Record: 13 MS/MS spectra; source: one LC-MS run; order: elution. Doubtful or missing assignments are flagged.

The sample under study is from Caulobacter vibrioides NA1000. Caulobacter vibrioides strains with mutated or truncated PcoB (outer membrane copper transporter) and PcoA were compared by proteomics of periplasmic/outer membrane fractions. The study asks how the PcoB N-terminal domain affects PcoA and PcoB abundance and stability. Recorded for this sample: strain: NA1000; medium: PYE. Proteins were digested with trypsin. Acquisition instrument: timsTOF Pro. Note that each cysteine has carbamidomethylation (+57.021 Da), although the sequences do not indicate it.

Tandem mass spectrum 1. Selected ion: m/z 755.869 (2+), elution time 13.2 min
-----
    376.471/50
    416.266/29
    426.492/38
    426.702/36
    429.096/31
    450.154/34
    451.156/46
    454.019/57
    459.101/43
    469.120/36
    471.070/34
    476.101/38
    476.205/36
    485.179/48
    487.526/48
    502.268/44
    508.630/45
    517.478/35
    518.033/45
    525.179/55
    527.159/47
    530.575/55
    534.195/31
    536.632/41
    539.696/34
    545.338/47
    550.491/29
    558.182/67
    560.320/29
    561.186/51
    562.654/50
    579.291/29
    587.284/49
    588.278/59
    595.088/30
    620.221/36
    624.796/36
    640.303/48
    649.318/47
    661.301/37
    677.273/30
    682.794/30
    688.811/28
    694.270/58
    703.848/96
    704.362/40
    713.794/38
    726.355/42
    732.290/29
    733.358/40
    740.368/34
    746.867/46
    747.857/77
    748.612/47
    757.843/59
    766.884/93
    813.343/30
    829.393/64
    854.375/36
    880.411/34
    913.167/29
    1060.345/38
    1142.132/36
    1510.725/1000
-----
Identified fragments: 649.32 y10 2+; 579.29 b5; 829.39 b7 +SY; 640.30 y10-H2O 2+; 746.87 p-H2O 2+; 1510.73 p
Candidates, best first:
1) GRVEHSYPHSWR (confidence 0.90)
Calculated mass: 1509.7225 Da
From protein: Isoleucine--tRNA ligase (ileS, Q9AAA5)

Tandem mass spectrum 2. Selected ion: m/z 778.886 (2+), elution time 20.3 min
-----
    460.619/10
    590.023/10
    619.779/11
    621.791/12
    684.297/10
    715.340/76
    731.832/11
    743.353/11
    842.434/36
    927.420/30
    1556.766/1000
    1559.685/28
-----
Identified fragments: 842.43 y8; 715.34 b7; 927.42 b9 +PD; 1556.77 p
Candidates, best first:
1) ARLDSGDPDVEAGVR (confidence 0.60)
2) something else (confidence 0.40)

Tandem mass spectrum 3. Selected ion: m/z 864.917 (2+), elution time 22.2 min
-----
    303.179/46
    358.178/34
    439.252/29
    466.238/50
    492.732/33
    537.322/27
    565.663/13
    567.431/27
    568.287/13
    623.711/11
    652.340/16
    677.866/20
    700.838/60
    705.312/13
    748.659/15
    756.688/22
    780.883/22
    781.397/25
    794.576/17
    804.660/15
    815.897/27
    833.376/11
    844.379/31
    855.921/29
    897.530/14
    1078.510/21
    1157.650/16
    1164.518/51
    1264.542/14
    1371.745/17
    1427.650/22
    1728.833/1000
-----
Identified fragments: 303.18 y2 +QR; 705.31 y6; 833.38 y7 +Q; 1164.52 y10 +SLM; 700.84 y12 2+ +HV; 466.24 b5; 652.34 b7 +VS; 568.29 b11-H2O 2+; 855.92 p-H2O 2+; 1728.83 p
Candidates, best first:
1) VASAHVSLMQESADQR (confidence 0.90)
Calculated mass: 1727.8261 Da
From protein: Oxalurate catabolism protein HpxZ (CCNA_02697, A0A0H3CB92)

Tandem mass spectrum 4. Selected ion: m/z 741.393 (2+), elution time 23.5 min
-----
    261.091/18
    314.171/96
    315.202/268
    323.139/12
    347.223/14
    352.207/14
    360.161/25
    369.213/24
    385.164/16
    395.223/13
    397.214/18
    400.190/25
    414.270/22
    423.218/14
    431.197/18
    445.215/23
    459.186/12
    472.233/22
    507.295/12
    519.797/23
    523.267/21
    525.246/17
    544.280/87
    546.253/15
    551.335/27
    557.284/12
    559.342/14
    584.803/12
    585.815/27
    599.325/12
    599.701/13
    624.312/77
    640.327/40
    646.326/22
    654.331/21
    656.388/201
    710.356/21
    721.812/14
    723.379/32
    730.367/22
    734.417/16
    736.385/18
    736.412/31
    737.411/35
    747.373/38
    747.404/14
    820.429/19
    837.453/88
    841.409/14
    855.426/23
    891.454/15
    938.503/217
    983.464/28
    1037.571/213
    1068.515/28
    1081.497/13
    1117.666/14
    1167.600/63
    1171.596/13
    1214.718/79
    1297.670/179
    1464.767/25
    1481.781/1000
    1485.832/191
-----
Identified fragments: 315.20 y3 +PAK; 414.27 y4 +V; 551.34 y5 +H; 736.41 y7 +GQ; 837.45 y8 +T; 938.50 y9 +T; 1037.57 y10 +V; 584.80 y11 2+ +M; 1297.67 y12 +E; 314.17 b3 +ALE; 445.22 b4 +M; 544.28 b5 +V; 1068.52 b10; 1167.60 b11 +V; 820.43 y8-NH3; 640.33 y12-H2O 2+; 624.31 b12-NH3 2+; 1481.78 p; 360.16 int. EMV
Candidates, best first:
1) ALEMVTTGQHVPAK (confidence 0.99)
Calculated mass: 1480.7708 Da
From protein: Multifunctional fatty acid oxidation complex subunit alpha FadJ (fadJ, A0A0H3CEI3)

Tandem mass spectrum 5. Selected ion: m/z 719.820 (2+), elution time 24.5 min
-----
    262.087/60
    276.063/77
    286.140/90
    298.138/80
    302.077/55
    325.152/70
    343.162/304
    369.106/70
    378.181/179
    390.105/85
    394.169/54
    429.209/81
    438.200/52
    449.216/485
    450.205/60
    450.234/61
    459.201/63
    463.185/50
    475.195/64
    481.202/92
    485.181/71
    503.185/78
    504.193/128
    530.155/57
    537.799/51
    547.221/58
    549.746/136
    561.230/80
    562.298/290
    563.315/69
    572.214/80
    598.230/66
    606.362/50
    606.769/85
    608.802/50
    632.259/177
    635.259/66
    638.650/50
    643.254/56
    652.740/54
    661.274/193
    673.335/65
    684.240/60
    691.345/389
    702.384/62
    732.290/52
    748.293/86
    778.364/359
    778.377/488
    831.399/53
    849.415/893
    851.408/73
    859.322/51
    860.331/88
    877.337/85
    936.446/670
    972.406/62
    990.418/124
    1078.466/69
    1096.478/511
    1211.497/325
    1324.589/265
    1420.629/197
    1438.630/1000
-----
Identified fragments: 378.18 y3 +CAK; 449.22 y4 +A; 562.30 y5 +I; 691.35 y6 +E; 778.38 y7 +S; 849.42 y8 +A; 936.45 y9 +S; 1096.48 y10 +C; 1211.50 y11 +D; 1324.59 y12 +L; 343.16 b4; 748.29 b8; 877.34 b9 +E; 990.42 b10 +I; 673.34 y6-H2O; 831.40 y8-H2O; 1078.47 y10-H2O; 325.15 b4-H2O; 485.18 b5-H2O; 572.21 b6-H2O; 643.25 b7-H2O; 859.32 b9-H2O; 972.41 b10-H2O; 1438.63 p; 276.06 int. DC; 286.14 int. GLD
Candidates, best first:
1) GGLDCSASEIACAK (confidence 0.50)
2) GGLDCSASELACAK (confidence 0.50)

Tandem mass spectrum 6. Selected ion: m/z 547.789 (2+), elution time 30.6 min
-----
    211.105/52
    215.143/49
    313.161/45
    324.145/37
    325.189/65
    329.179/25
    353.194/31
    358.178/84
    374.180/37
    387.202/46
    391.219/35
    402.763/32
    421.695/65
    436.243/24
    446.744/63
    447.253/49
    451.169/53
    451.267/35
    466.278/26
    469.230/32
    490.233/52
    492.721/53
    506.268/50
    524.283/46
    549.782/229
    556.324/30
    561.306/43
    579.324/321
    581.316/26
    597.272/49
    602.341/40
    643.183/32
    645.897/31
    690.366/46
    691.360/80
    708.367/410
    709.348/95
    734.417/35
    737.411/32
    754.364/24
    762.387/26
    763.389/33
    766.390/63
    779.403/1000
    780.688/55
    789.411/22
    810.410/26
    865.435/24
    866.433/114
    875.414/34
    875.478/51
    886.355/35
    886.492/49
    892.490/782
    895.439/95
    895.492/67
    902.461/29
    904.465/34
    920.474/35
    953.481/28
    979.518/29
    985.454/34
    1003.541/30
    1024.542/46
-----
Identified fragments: 451.27 y3 +IYR; 579.32 y4 +Q; 708.37 y5 +E; 779.40 y6 +A; 892.49 y7 +L; 446.74 y7 2+; 387.20 b4; 690.37 y5-H2O; 762.39 y6-NH3
Candidates, best first:
1) AMLAEQIYR (confidence 0.99)
Calculated mass: 1093.5590 Da
From protein: Ribosomal RNA large subunit methyltransferase H (rlmH, Q9A2X3)

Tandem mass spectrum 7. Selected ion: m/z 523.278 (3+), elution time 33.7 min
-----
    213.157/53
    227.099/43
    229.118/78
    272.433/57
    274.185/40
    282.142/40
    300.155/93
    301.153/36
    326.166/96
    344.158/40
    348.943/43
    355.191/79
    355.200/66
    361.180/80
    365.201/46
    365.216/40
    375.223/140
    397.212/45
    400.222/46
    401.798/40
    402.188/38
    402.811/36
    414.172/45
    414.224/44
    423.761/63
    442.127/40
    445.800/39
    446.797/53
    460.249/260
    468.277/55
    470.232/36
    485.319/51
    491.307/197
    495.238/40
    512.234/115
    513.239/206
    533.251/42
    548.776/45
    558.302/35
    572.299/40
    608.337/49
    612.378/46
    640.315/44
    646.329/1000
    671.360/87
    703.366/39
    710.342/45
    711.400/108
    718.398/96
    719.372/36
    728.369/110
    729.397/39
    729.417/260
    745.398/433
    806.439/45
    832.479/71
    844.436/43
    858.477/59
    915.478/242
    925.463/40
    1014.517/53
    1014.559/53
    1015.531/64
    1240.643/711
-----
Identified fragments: 375.22 y3 +LDK; 729.42 y6 +PEK; 365.22 y6 2+; 844.44 y7 +D; 915.48 y8 +A; 1014.56 y9 +V; 572.30 y10 2+ +E; 1240.64 y11 +P; 229.12 b2 +LD; 711.40 y6-H2O; 719.37 y13-NH3 2+; 355.20 int. PEK; 397.21 int. PEVA; 512.23 int. PEVAD
Candidates, best first:
1) LDVPEVADPEKLDK (confidence 0.99)
Calculated mass: 1566.8141 Da
From protein: Ribosomal RNA small subunit methyltransferase E (CCNA_03528, A0A0H3CF65)
Further peaks fit a co-eluting peptide: GEIVWVDAR (2+, m/z 522.78): 300.16 b3; 361.18 y3; 460.25 y4; 646.33 y5; 745.40 y6

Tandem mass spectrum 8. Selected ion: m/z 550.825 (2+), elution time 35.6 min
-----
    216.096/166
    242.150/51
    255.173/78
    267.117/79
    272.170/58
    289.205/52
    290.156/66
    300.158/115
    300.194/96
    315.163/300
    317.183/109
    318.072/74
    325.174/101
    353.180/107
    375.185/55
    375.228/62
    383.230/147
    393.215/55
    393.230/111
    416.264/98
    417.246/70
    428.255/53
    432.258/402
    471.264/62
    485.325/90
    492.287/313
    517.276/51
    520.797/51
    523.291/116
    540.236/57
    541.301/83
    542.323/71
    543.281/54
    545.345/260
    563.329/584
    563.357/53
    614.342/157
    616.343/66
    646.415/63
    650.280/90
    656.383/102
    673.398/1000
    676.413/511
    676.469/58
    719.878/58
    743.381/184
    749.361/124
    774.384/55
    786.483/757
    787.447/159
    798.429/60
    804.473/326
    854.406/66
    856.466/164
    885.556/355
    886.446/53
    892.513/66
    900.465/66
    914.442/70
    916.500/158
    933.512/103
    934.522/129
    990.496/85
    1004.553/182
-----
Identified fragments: 375.23 y3 +LSR; 432.26 y4 +G; 545.35 y5 +L; 673.40 y6 +Q; 786.48 y7 +I; 885.56 y8 +V; 216.10 b2 +TN; 315.16 b3 +V; 428.26 b4 +I; 656.38 y6-NH3
Candidates, best first:
1) TNVIQLGLSR (confidence 0.99)
Calculated mass: 1099.6350 Da
From protein: Cyclopropane-fatty-acyl-phospholipid synthase (CCNA_01494, A0A0H3C6R6)

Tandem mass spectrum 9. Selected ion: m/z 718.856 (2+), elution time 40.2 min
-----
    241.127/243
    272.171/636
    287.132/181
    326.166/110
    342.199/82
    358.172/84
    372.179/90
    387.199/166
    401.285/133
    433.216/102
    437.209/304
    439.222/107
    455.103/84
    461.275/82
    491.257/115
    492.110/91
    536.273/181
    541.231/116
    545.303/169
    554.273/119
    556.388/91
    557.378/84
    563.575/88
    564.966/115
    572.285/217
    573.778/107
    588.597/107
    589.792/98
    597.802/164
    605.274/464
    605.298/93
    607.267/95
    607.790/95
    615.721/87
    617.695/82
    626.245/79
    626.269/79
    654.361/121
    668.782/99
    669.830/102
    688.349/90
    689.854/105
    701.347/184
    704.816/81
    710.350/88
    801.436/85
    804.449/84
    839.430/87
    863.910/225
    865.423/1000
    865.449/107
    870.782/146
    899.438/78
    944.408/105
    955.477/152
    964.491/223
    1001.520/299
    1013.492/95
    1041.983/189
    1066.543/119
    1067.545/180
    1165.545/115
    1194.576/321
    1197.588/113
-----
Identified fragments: 272.17 y2 +PR; 387.20 y3 +D; 605.27 y5 +M(+15.99)A; 865.42 y7 +FL; 433.22 y7 2+; 964.49 y8 +V; 1194.58 y10 +ET; 597.80 y10 2+; 372.18 b3 +EIE; 572.29 b5 +TV; 1165.55 b10; 654.36 y6-CH4SO; 554.27 b5-H2O; 701.35 b6-H2O; 710.35 p-NH3 2+; 461.28 int. TVFL
Candidates, best first:
1) EIETVFLM(+15.99)ADPR (confidence 0.99)
Calculated mass: 1435.7017 Da
From protein: Phosphopantetheine adenylyltransferase (coaD, B8GVE7)

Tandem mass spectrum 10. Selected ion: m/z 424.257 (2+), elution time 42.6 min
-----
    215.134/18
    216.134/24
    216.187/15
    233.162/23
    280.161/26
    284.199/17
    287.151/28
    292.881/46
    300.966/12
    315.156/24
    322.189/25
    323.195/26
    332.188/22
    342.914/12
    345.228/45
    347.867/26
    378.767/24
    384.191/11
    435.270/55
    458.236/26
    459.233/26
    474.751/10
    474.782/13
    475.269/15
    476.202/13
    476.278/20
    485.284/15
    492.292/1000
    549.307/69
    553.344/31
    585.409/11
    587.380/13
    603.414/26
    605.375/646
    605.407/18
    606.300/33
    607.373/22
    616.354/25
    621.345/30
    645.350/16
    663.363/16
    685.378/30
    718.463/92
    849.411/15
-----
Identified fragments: 322.19 y2 +FR; 435.27 y3 +L; 492.29 y4 +G; 605.38 y5 +I; 718.46 y6 +L; 475.27 y4-NH3; 284.20 int. LIG
Candidates, best first:
1) ELIGLFR (confidence 0.99)
Calculated mass: 846.4963 Da
From protein: Capsular polysaccharide biosynthesis protein (CCNA_00668, A0A0H3C7I7)

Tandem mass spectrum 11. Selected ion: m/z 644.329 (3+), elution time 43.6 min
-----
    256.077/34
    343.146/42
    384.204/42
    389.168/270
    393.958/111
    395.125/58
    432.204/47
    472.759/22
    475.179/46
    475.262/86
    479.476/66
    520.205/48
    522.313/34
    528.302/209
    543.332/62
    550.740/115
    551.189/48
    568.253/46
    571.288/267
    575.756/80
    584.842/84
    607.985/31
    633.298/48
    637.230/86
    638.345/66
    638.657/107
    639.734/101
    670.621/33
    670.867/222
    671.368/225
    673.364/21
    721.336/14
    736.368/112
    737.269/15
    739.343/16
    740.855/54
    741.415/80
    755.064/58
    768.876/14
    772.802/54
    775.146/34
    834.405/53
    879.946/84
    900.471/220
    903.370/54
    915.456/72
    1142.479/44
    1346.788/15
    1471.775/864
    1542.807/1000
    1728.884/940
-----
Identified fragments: 543.33 y5; 528.30 y9 2+; 584.84 y10 2+ +I; 670.87 y12 2+ +GD; 1471.78 y13 +M; 1542.81 y14 +A; 1728.88 y15 +W; 900.47 y16 2+ +A; 389.17 b3 +MAW; 638.66 p-NH3 3+; 671.37 y12 2+ M+1
Candidates, best first:
1) MAWAMGDIIENRPALSR (confidence 0.99)
Calculated mass: 1929.9553 Da
From protein: Short chain dehydrogenase (CCNA_03799, A0A0H3CG21)

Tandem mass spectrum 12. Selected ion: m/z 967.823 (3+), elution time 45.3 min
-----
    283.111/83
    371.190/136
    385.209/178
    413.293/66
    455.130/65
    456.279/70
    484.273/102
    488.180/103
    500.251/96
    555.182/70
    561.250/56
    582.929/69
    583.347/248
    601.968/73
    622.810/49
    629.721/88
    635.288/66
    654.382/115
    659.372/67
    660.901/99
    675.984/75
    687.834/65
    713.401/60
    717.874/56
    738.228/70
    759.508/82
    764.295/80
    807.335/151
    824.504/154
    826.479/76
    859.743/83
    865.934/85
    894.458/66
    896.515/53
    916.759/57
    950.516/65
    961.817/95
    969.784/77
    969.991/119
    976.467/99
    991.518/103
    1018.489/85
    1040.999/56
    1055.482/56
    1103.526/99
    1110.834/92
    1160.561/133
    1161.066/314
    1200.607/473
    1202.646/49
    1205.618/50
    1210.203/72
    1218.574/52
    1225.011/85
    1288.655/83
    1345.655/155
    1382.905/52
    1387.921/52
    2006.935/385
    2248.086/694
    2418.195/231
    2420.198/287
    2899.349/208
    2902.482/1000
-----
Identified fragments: 1200.61 y11; 2006.94 y19; 2248.09 y22 +GIA; 2418.20 y24 +VA; 385.21 b4; 484.27 b5 +V; 583.35 b6 +V; 654.38 b7 +A; 456.28 a5; 961.82 p-H2O 3+; 371.19 int. VDGV
Candidates, best first:
1) LVDGVVAGIAGYGNCVGVPTVAGETNFHK (confidence 0.90)
Calculated mass: 2900.4491 Da
From protein: Phosphoribosylformylglycinamidine synthase subunit PurL (purL, Q9A5F0)

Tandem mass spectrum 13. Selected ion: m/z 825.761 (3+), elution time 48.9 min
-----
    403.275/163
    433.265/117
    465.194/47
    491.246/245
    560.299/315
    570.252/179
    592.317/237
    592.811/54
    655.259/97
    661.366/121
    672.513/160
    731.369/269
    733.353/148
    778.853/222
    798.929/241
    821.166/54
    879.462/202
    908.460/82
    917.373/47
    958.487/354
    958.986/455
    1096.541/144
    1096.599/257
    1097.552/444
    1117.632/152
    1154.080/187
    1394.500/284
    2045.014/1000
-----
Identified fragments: 592.32 y11 2+; 879.46 y17 2+; 958.49 y19 2+ +TG; 2045.01 y20 +E; 1096.54 y21 2+ +F; 731.37 y21 3+; 560.30 b5; 661.37 b6 +T; 958.99 y19 2+ M+1
Candidates, best first:
1) AVIFETGYGPSGLPHLGTFGEVAR (confidence 0.90)
Calculated mass: 2474.2594 Da
From protein: Lysine--tRNA ligase (lysS, B8GXH3)